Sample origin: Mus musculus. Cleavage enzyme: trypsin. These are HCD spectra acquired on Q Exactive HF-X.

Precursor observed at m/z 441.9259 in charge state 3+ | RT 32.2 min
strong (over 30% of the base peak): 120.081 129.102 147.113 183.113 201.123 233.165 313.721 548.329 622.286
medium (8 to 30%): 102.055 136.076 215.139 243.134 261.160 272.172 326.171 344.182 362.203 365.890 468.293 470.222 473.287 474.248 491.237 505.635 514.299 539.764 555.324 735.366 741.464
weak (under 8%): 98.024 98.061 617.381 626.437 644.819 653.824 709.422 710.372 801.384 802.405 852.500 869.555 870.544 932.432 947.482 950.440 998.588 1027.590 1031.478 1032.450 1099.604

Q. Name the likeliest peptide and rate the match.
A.
- EVPEKDLRLPK, 99%

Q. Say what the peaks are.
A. 102.055 a1, 129.102 y1-18, 147.113 y1, 201.123 a2, 313.721 y5^2, 326.171 b3, 365.890 y9^3, 470.222 PEKD internal, 548.329 y9^2, 626.437 y5, 741.464 y6, 869.555 y7, 998.588 y8